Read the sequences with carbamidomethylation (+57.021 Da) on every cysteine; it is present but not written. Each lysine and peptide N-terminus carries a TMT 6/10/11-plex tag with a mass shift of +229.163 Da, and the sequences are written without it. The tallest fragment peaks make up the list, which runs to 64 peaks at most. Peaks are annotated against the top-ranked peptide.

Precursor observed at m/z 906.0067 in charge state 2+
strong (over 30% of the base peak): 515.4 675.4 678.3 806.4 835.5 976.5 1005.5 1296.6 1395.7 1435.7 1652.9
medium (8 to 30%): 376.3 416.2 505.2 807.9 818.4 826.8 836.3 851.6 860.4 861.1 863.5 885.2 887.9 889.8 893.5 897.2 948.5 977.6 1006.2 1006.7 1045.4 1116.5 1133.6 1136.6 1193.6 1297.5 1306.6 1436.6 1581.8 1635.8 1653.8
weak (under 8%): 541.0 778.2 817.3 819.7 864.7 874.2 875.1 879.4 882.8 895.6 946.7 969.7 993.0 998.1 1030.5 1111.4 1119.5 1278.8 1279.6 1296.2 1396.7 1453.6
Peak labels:
y1 376.3
y2 505.2
y4 675.4
y5 835.5
y6 948.5
y7 1005.5
y8 1133.6
y9 1296.6
y10 1395.7
b1 416.2
b2 515.4
b3 678.3
b4 806.4
b5 863.5
b6 976.5
b7 1136.6
b8 1193.6
b9 1306.6
b10 1435.7
y5-H2O 817.3
y5-NH3 818.4
y8-NH3 1116.5
y9-NH3 1279.6
b7-NH3 1119.5
parent-H2O^2+ 897.2
y5 M+1 836.3
b6 M+1 977.6
y9 M+1 1297.5
y10 M+1 1396.7
b10 M+1 1436.6
Candidate: WVYQGLCGLEK, 99%
Formula: C78[13C]8H133N17[15N]2O21S
Calculated monoisotopic mass: 1809.9853 Da
Explained intensity: 65%
Backbone bonds with an ion: 10 of 10
Source protein: Anaerobic glycerol-3-phosphate dehydrogenase subunit A (glpA, P0A9C1)
Residues: 526-536
Protein's organism: Escherichia coli
Measured neutral mass: 1809.999 Da
Residues the ladder does not order: none

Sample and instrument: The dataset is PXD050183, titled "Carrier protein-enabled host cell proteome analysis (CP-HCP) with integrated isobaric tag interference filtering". Taxonomy: Escherichia coli. The study tests how a high-abundance recombinant protein (BSA) interferes with quantification of E. coli host cell proteins in TMT-multiplexed carrier-proteome experiments. It compares MS2 and MS3 (SPS with real-time search) acquisition methods and introduces an interference detection channel to flag co-isolation and co-fragmentation. Experimental condition: strain: DH5-alpha; material: cell lysate digest; medium: LB broth. Proteolytic enzyme: trypsin. Precursors were fragmented using CID; instrument: Orbitrap Fusion. Fragment tolerance: 0.5 m/z.